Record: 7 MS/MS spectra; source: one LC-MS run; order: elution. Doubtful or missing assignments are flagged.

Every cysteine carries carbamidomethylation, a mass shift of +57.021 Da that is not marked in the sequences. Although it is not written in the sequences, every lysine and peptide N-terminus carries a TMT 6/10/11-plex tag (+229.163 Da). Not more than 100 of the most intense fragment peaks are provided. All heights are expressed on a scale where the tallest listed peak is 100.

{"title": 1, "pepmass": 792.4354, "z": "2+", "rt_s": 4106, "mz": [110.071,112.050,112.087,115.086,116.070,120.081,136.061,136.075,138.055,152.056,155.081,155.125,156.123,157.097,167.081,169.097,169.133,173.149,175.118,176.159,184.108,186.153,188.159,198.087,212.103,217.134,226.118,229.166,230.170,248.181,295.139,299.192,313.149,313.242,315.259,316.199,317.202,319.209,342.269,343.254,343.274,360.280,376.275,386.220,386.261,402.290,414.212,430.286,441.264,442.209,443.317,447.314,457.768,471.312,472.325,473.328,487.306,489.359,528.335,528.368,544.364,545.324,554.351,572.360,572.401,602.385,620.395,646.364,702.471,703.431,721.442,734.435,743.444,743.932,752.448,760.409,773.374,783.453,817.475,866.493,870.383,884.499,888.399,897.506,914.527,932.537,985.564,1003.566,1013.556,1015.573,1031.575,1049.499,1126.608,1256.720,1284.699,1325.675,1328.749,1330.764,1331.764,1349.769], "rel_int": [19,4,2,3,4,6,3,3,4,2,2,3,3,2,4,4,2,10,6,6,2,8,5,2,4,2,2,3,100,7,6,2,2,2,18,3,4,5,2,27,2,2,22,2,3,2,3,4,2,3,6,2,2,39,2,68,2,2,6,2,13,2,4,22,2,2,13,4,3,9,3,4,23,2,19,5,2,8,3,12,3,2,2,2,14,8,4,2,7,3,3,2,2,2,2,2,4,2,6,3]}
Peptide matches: {"LQTPNT(ph)FPK": 0.99}
Theoretical neutral mass: 1582.8526 Da
Matched peaks:
120.081,F immonium
184.108,int. PN-CO
212.103,int. PN
230.170,cleaved tag
295.139,int. TPN-H2O
313.149,int. TPN
315.259,a1
343.254,b1
376.275,y1
443.317,a2
457.768,y6-H3PO4(2+)
471.312,b2
473.328,y2
544.364,a3
554.351,b3-H2O
572.360,b3
602.385,y3-H2O
620.395,y3
703.431,y4-H3PO4
743.444,p-H3PO4(2+)
783.453,b5
817.475,y5-H3PO4
866.493,b6-H3PO4
914.527,y6-H3PO4
1013.556,b7-H3PO4
1015.573,y7-H3PO4

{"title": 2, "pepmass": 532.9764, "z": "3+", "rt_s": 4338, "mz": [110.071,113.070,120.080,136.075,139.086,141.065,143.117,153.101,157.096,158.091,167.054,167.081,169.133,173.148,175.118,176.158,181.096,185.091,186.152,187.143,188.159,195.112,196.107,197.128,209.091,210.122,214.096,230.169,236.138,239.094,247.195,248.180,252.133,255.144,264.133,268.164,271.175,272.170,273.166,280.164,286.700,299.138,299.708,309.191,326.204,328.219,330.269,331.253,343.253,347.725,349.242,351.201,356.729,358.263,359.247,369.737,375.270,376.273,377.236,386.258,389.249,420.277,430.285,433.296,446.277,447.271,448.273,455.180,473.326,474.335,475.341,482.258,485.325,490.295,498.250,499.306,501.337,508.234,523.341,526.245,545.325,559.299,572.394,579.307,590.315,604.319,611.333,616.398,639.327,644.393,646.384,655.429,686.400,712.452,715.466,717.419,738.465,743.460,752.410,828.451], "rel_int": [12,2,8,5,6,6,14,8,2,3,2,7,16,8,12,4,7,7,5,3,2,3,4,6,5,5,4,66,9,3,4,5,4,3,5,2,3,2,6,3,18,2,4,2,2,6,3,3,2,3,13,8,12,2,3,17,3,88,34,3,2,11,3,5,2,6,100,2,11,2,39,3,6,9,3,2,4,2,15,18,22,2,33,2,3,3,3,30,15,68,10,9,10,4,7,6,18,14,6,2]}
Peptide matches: {"FAPVVTT(ph)PVK": 0.95}
Theoretical neutral mass: 1595.9094 Da
Matched peaks:
120.080,F immonium
169.133,int. PV-CO
197.128,int. PV
230.169,cleaved tag
268.164,int. APV
286.700,y3(2+)
328.219,y4-H3PO4(2+)
349.242,a1
358.263,y1-H2O
359.247,y1-NH3
376.273,y1
377.236,b1
420.277,a2
448.273,b2
475.341,y2
545.325,b3
572.394,y3
616.398,a4
644.393,b4
655.429,y4-H3PO4
715.466,a5
743.460,b5

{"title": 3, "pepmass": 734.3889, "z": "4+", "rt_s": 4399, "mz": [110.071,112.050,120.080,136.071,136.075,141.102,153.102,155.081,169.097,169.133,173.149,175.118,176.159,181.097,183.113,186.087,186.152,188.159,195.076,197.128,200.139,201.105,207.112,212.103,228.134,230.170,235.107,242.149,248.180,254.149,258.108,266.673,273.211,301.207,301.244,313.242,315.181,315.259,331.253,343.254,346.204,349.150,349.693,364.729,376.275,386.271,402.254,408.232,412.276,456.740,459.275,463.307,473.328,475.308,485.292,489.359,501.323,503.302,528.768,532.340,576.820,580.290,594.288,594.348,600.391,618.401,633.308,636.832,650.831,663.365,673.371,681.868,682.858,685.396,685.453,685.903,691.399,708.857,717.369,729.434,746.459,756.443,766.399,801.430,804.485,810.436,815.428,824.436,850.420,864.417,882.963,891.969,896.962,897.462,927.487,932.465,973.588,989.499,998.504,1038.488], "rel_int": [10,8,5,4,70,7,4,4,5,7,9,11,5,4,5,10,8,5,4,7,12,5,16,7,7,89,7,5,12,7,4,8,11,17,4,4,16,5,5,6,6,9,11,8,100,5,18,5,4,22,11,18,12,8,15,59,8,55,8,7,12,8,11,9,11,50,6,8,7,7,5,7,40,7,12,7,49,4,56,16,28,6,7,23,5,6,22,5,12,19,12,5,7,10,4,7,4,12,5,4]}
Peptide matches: {"ATTPPNQGRPDS(ph)PVYANLQELK": 0.90}
Theoretical neutral mass: 2933.5054 Da
Matched peaks:
136.075,Y immonium
169.133,int. PV-CO
186.087,int. QG
197.128,int. PV
200.139,int. NL-CO
207.112,int. YA-CO
212.103,int. PN
228.134,int. NL
230.170,cleaved tag
235.107,int. YA
242.149,int. LQ
258.108,int. QE
273.211,a1
301.207,b1
349.150,int. YAN
364.729,y4-H2O(2+)
376.275,y1
402.254,b2
475.308,a3
485.292,b3-H2O
489.359,y2
503.302,b3
576.820,b9(2+)
600.391,y3-H2O
618.401,y3
682.858,b11(2+)
717.369,b12-H3PO4(2+)
729.434,y4-NH3
746.459,y4
815.428,b14-H3PO4(2+)
864.417,b14(2+)
896.962,b15-H3PO4(2+)
897.462,b15-H3PO4(2+) M+1
973.588,y6
989.499,b17-H3PO4(2+)
998.504,y15(2+)
1038.488,b17(2+)

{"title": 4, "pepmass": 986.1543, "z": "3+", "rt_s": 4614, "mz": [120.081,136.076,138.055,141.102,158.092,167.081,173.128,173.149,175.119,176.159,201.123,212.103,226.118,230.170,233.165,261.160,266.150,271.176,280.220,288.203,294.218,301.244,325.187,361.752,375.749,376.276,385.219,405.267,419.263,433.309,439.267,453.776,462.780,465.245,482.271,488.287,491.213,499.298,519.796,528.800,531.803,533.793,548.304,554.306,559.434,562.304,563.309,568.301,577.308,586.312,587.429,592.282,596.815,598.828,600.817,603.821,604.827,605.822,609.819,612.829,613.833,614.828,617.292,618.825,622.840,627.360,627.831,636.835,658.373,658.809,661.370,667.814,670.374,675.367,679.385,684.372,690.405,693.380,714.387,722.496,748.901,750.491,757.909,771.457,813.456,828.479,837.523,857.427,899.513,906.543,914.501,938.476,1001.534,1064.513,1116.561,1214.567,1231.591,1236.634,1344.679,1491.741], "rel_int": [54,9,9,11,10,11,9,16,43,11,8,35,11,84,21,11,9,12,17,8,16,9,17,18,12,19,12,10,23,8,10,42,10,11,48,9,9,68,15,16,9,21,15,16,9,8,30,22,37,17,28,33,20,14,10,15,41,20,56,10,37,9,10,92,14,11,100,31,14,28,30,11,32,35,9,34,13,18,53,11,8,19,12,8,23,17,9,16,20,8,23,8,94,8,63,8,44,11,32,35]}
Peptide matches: {"KYSS(ph)CSTIFLDDSTVSQPNLR": 0.75, "KYSSCS(ph)TIFLDDSTVSQPNLR": 0.15, "KYSSCST(ph)IFLDDSTVSQPNLR": 0.10}
The fragments leave the site open.
Matched peaks under the best match:
120.081,F immonium
136.076,Y immonium
158.092,y1-NH3
173.128,int. TV-CO
175.119,y1
201.123,int. TV
212.103,int. PN
226.118,int. QP
230.170,cleaved tag
233.165,int. IF-CO
261.160,int. IF
271.176,y2-NH3
288.203,y2
294.218,b1(2+)
325.187,int. PNL
375.749,b2(2+)
385.219,y3-NH3
419.263,b3(2+)
453.776,b4-H3PO4(2+)
482.271,y4-NH3
491.213,int. FLDD
499.298,y4
533.793,b5-H3PO4(2+)
559.434,a1
577.308,b6-H3PO4(2+)
587.429,b1
617.292,b6-H2O(2+)
627.360,y5
627.831,b7-H3PO4(2+)
667.814,b7-H2O(2+)
684.372,b8-H3PO4(2+)
714.387,y6
722.496,a2
750.491,b2
757.909,b9-H3PO4(2+)
813.456,y7
837.523,b3
906.543,b4-H3PO4
914.501,y8
1001.534,y9
1116.561,y10
1214.567,y11-NH3
1231.591,y11
1344.679,y12
1491.741,y13

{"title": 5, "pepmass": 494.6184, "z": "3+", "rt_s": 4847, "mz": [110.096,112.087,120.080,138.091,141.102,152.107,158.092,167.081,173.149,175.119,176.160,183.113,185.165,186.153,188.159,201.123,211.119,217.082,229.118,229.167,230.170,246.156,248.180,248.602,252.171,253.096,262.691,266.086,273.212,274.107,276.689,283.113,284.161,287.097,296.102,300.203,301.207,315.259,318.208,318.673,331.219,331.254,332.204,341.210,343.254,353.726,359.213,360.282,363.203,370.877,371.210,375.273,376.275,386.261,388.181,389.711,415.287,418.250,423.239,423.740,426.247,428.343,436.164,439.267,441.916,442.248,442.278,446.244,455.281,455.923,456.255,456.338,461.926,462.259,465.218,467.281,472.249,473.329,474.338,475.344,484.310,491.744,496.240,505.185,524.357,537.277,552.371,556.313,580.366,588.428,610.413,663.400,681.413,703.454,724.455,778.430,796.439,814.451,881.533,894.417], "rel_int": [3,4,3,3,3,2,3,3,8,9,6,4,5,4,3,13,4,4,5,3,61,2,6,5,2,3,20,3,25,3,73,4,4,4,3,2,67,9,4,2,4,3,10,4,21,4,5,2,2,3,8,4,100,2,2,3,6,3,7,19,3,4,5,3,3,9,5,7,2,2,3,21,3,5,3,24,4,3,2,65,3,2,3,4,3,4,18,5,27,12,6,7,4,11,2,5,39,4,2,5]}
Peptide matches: {"APS(ph)LTDLVK": 0.90, "APSLT(ph)DLVK": 0.05}
The fragments leave the site open.
Theoretical neutral mass: 1480.8308 Da
Matched peaks under the best match:
230.170,cleaved tag
273.212,a1
301.207,b1
376.275,y1
467.281,b3-H3PO4
475.344,y2
580.366,b4-H3PO4
588.428,y3
681.413,b5-H3PO4
703.454,y4
796.439,b6-H3PO4
894.417,b6

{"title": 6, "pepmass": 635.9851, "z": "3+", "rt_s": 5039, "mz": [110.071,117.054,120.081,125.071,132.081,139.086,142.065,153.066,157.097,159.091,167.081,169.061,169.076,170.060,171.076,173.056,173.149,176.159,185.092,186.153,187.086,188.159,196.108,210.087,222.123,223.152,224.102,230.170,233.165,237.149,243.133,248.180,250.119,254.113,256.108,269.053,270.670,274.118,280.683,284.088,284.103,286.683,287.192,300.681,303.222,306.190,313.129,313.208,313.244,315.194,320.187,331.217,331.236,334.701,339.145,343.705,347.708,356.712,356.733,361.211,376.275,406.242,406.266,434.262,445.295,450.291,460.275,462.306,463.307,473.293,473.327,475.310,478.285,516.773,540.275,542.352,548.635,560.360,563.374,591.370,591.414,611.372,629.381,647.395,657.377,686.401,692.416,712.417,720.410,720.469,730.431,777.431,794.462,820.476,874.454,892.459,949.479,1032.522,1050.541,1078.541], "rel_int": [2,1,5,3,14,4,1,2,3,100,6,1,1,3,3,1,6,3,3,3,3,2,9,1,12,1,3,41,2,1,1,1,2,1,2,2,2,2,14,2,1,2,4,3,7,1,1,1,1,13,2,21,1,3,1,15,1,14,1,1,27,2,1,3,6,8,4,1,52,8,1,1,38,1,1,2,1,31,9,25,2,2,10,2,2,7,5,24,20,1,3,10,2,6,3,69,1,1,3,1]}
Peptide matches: {"TFLEGDWTS(ph)PSK": 0.85, "TFLEGDWT(ph)SPSK": 0.15}
The fragments leave the site open.
Theoretical neutral mass: 1904.9327 Da
Matched peaks under the best match:
120.081,F immonium
157.097,int. PS-CO
159.091,W immonium
167.081,int. PS-H2O
173.056,int. GD
185.092,int. PS
223.152,y2-H2O(2+)
230.170,cleaved tag
243.133,int. LE
269.053,int. TS(ph)
280.683,y3(2+)
303.222,a1
315.194,y4-H3PO4(2+)
331.217,b1
376.275,y1
445.295,y2-H2O
450.291,a2
460.275,b2-H2O
463.307,y2
478.285,b2
542.352,y3-H2O
560.360,y3
563.374,a3
591.370,b3
629.381,y4-H3PO4
692.416,a4
720.410,b4
730.431,y5-H3PO4
777.431,b5
874.454,b6-H2O
892.459,b6
1050.541,a7
1078.541,b7

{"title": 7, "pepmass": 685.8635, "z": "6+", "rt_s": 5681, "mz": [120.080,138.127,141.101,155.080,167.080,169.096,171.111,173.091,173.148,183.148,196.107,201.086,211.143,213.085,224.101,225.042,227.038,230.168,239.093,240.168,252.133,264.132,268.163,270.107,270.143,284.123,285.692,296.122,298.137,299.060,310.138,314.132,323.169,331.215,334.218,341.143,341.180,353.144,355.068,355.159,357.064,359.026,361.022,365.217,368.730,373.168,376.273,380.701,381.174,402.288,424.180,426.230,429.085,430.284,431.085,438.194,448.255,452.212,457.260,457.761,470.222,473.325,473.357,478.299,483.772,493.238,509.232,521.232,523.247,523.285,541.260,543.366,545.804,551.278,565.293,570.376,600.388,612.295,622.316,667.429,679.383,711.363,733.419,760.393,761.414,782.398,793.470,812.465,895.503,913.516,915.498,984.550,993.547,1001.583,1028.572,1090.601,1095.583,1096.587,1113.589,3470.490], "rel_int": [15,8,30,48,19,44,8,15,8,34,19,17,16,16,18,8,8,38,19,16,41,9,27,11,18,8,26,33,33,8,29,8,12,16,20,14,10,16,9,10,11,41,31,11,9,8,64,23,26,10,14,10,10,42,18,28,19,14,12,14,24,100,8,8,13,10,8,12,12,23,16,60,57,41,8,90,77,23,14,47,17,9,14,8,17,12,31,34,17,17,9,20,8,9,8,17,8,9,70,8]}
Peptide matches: {"TVLGPDTAEPATAEAAVAPPDAGLPLPGLPAEGS(ph)PPPK": 0.90}
Theoretical neutral mass: 4109.1379 Da
Matched peaks:
230.168,cleaved tag
252.133,int. PAT-H2O
268.163,int. LGP
270.107,int. GPD
270.143,int. PAT
284.123,int. PDA
285.692,y3(2+)
296.122,int. PDT-H2O
298.137,int. AEP
310.138,int. PPD
314.132,int. PDT
331.215,b1
334.218,y4(2+)
341.143,int. PDAG
341.180,int. PATA
355.159,int. PAEG
365.217,int. VAPP
368.730,y5-H3PO4(2+)
373.168,int. ATAE
376.273,y1
381.174,int. APPD
402.288,a2
430.284,b2
438.194,int. PPDAG
470.222,int. PATAE
473.325,y2
478.299,int. PLPGL
541.260,int. PATAEA
543.366,b3
545.804,y9-H3PO4(2+)
551.278,int. PPDAGL
565.293,int. PGLPAE
570.376,y3
600.388,b4
667.429,y4
679.383,y12-H3PO4(2+)
793.470,y6-H3PO4
812.465,b6
895.503,b7-H2O
913.516,b7
984.550,b8
993.547,y8-H3PO4
1090.601,y9-H3PO4
1095.583,b9-H2O
1096.587,b9-H2O M+1
1113.589,b9

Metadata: Source organism: Homo sapiens. The digest was prepared with trypsin. Run on Q Exactive.